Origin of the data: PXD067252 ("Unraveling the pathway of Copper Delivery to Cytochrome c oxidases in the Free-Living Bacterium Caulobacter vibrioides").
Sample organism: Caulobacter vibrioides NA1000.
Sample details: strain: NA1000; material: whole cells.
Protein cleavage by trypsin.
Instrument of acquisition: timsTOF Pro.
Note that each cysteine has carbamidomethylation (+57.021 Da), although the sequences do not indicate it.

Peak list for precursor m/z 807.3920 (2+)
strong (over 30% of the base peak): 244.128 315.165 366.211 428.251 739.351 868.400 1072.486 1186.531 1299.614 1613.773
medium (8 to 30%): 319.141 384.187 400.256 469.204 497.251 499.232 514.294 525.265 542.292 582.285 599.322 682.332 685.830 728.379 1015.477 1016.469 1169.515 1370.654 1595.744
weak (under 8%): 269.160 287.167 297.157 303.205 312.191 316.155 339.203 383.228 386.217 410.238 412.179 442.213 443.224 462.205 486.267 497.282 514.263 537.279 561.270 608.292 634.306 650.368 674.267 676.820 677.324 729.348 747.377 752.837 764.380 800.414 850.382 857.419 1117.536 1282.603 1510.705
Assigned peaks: 269.160 y2+ +LH; 366.211 y3+ +P; 497.251 y4+ +M; 682.332 y6+ +GQ; 739.351 y7+ +G; 868.400 y8+ +E; 1015.477 y9+ +F; 1072.486 y10+ +G; 1186.531 y11+ +N; 1299.614 y12+ +I; 1370.654 y13+ +A; 685.830 y13++; 244.128 b3+ +SGV; 315.165 b4+ +A; 428.251 b5+ +I; 542.292 b6+ +N; 599.322 b7+ +G; 1117.536 b12+; 608.292 y5-NH3+; 850.382 y8-H2O+; 499.232 y9-H2O++; 1169.515 y11-NH3+; 1282.603 y12-NH3+; 676.820 y13-H2O++; 677.324 y13-NH3++; 297.157 b4-H2O+; 410.238 b5-H2O+; 525.265 b6-NH3+; 582.285 b7-NH3+; 728.379 b8-H2O+; 729.348 b8-NH3+; 857.419 b9-H2O+; 400.256 a5+; 514.294 a6+; 1613.773 precursor+; 319.141 internal-NGF
Plausible peptides:
1. SGVAINGFEGGQMPLH | very strong
Calculated monoisotopic mass: 1612.7668 Da
Precursor mass error: +1.7 ppm
Intensity explained: 83%
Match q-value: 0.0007
Precursor neutral mass: 1612.769 Da
Specificity: one end was not made by the enzyme